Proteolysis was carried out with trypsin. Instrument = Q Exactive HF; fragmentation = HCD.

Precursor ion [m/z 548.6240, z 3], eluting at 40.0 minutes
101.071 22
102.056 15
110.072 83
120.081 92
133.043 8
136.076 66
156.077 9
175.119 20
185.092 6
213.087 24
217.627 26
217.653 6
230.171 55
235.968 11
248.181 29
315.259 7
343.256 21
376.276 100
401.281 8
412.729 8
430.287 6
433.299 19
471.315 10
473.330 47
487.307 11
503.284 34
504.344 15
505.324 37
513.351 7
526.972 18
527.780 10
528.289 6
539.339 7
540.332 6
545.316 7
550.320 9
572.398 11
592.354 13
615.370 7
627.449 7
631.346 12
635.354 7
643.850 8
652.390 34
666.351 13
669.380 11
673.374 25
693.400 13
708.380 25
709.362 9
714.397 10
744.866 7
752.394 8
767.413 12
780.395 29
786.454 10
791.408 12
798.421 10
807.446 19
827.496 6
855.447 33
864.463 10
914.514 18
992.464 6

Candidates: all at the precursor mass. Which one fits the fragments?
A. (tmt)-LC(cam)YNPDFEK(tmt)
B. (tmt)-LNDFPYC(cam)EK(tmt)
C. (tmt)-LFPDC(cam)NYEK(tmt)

Candidate A.

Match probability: 99%
Peak labels: 102.056 (immonium E); 120.081 (immonium F); 133.043 (immonium C(cam)); 136.076 (immonium Y); 230.171 (intact tag); 315.259 (a1); 343.256 (b1); 376.276 (y1); 487.307 (y2-H2O); 503.284 (b2); 505.324 (y2); 635.354 (y3-NH3); 652.390 (y3); 666.351 (b3); 752.394 (a4); 767.413 (y4); 780.395 (b4); 864.463 (y5); 992.464 (b6)